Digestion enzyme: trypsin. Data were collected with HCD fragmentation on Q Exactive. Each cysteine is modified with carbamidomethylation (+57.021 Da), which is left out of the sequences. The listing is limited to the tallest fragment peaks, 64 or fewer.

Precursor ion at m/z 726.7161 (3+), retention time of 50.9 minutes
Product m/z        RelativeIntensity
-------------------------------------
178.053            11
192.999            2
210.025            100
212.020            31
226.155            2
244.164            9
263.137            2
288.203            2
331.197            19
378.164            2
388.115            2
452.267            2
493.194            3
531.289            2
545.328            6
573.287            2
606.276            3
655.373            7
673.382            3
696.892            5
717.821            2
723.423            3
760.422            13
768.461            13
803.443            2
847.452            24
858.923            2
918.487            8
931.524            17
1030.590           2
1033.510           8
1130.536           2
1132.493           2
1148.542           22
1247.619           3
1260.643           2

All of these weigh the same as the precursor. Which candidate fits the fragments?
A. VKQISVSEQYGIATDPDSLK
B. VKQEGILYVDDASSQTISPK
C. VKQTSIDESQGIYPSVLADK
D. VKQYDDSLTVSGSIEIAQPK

B, i.e. VKQEGILYVDDASSQTISPK. b and y ions matched in the spectrum: 0 for A, 15 for B, 1 for C and 1 for D.

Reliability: confident
Marked peaks:
m/z 226.155: y2-H2O
m/z 244.164: y2
m/z 263.137: b5-NH3^2
m/z 331.197: y3
m/z 378.164: int YVD
m/z 493.194: int YVDD
m/z 545.328: y5
m/z 655.373: b6
m/z 673.382: y6
m/z 760.422: y7
m/z 768.461: b7
m/z 847.452: y8
m/z 858.923: b16-H2O^2
m/z 918.487: y9
m/z 931.524: b8
m/z 1030.590: b9
m/z 1033.510: y10
m/z 1130.536: y11-H2O
m/z 1148.542: y11
m/z 1247.619: y12
m/z 1260.643: b11